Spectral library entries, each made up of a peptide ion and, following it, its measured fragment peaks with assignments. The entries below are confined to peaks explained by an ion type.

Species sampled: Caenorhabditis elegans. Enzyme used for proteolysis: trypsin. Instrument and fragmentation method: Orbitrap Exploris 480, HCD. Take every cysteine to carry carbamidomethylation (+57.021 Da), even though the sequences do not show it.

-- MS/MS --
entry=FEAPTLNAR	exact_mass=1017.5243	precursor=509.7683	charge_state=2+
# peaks
120.080	0.83 <immonium F>
171.112	0.04 <int(PT-CO)>
175.118	0.11 <y1>
187.144	0.05 <int(TL-CO)>
197.127	0.06 <int(TL-H2O)>
199.106	0.05 <int(PT)>
215.138	0.06 <int(TL)>
249.122	0.68 <a2>
277.117	0.73 <b2>
336.193	0.50 <y6^2+>
348.156	0.09 <b3>
360.198	0.06 <y3>
371.708	0.06 <y7^2+>
473.280	0.07 <y4>
574.327	0.15 <y5>
671.379	1.00 <y6>
742.417	0.81 <y7>
853.451	0.05 <y8-H2O>
871.456	0.12 <y8>
Match probability: 99%

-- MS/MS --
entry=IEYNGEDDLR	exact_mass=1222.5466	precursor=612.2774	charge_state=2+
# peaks
136.075	0.45 <immonium Y>
175.118	0.26 <y1>
201.124	0.09 <int(DL-CO)>
215.138	0.68 <a2>
217.081	0.22 <int(ED-CO)>
229.119	0.07 <int(DL)>
243.132	0.60 <b2>
245.075	0.17 <int(ED)>
278.112	0.12 <int(YN)>
288.202	0.42 <y2>
403.226	0.12 <y3>
406.197	0.07 <b3>
482.706	0.08 <y8-NH3^2+>
518.259	0.16 <y4>
704.315	0.37 <y6>
801.337	0.11 <y7-NH3>
818.362	0.54 <y7>
981.431	1.00 <y8>
1092.449	0.11 <y9-H2O>
1110.470	0.25 <y9>
Match probability: 90%